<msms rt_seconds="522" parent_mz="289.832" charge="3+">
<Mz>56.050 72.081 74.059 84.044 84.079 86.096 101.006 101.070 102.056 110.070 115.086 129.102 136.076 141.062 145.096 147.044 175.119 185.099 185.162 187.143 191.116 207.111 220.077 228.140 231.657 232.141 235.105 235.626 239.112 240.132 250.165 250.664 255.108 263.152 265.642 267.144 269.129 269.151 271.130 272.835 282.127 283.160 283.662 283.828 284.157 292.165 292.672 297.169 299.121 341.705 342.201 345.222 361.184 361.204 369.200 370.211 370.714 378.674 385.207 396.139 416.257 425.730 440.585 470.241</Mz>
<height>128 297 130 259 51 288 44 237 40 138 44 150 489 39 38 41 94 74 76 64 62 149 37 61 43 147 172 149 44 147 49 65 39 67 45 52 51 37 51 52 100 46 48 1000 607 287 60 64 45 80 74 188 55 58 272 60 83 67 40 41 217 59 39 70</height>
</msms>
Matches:
1. QGVLTHGR, confident
Protein: Small ribosomal subunit protein eS6 (RPS6, P62753)
Protein's organism: Homo sapiens
Precursor neutral mass: 866.474 Da
Annotated peaks: 72.081 -> immonium V, 74.059 -> immonium T, 84.044 -> immonium Q-NH3, 86.096 -> immonium L/I, 101.070 -> a1+, 110.070 -> immonium H, 175.119 -> y1+, 228.140 -> y6+++, 232.141 -> y2+, 235.626 -> y4++, 239.112 -> internal TH, 267.144 -> b3-H2O+, 283.160 -> y5-H2O++, 283.828 -> precursor-H2O+++, 284.157 -> precursor-NH3+++, 292.165 -> y5++, 341.705 -> y6++, 361.204 -> y7-H2O++, 369.200 -> y3+, 370.211 -> y7++, 470.241 -> y4+

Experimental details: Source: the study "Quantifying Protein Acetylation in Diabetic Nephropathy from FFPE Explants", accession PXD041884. Derived from Homo sapiens. The sample: material: kidney explant tissue (formalin-fixed paraffin-embedded); clinical group: non-diabetic control. Enzyme used for proteolysis: trypsin. Instrument = 6550 iFunnel Q-TOF LC/MS; fragmentation = CID.